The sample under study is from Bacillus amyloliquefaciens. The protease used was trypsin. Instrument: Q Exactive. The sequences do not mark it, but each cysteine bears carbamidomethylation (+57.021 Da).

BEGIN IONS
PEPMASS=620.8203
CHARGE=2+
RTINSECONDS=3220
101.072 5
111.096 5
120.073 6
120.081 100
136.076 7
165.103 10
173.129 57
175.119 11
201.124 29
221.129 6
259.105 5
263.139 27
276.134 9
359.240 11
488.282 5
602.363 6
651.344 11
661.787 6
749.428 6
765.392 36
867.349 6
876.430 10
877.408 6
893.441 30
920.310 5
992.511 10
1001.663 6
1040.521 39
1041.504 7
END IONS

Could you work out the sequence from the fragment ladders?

Precursor at m/z 620.8203 and 2+, hence neutral mass 1239.626 Da.

y ions read from the C-terminal end; the starting point is water plus a proton (19.018):
y1 175.119: +156.101 = R
y3 359.240: +184.121 = perhaps A + L/I (order unknown)
y4 488.282: +129.042 = E
y5 651.344: +163.062 = Y
y6 765.392: +114.048 = N
y7 893.441: +128.049 = Q
y8 1040.521: +147.080 = F
Beyond the last y ion, up to the whole peptide (MH+): 200.11 = perhaps L/I + S, or T + V (order unknown)

These steps get as far as <200.11>FQNYE<184.121>R, leaving the gaps open.

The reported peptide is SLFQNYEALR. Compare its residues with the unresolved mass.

Gap 200.11 -> SL (200.116)
Gap 184.121 -> AL (184.121)
Calculated mass 1239.625 Da; observed 1239.626 Da.

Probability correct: 99%
Ion assignments:
175.119: y1
359.240: y3
488.282: y4
651.344: y5
765.392: y6
893.441: y7
1040.521: y8
201.124: b2
876.430: y7-NH3
173.129: a2
276.134: int FQ
101.072: imm(Q)
120.081: imm(F)
136.076: imm(Y)